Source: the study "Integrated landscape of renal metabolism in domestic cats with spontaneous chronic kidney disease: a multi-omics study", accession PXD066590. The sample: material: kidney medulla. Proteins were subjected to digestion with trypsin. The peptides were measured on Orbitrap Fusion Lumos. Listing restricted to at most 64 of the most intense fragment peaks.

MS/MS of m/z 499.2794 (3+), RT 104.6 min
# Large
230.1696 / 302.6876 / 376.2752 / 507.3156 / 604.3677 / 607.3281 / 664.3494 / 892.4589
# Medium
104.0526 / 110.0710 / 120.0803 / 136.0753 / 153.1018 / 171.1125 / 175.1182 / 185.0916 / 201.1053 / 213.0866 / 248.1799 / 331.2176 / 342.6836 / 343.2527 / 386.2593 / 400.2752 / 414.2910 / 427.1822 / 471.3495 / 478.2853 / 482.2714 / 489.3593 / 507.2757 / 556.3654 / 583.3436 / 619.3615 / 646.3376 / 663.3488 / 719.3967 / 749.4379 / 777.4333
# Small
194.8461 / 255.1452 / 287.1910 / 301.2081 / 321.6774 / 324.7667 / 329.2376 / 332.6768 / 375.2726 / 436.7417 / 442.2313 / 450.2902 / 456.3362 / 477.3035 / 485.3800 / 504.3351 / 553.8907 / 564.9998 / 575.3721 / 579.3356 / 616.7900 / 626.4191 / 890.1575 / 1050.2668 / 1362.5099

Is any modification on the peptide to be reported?
Yes. To be listed: a TMT 6/10/11-plex tag on the N-terminus and a TMT 6/10/11-plex tag on K9.

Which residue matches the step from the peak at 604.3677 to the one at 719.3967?
Between the peaks lies a gap of 115.0290, matching aspartate (D), for which the residue mass is 115.0269.

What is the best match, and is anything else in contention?
* (tmt)-TFEGIDPMK(tmt)	0.99

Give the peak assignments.
104.0526	imm. M
120.0803	imm. F
171.1125	internal GI
185.0916	internal DP-CO
213.0866	internal DP
230.1696	whole tag
302.6876	y3(2+)
331.2176	b1
376.2752	y1
436.7417	y6-NH3(2+)
450.2902	a2
478.2853	b2
507.3156	y2
579.3356	a3
604.3677	y3
607.3281	b3
646.3376	b4-H2O
664.3494	b4
719.3967	y4
749.4379	a5
777.4333	b5
892.4589	b6

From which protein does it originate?
Rab GDP dissociation inhibitor (GDI2, A0ABI7Y7N5), residues 157 to 165.

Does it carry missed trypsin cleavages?
Count: 0.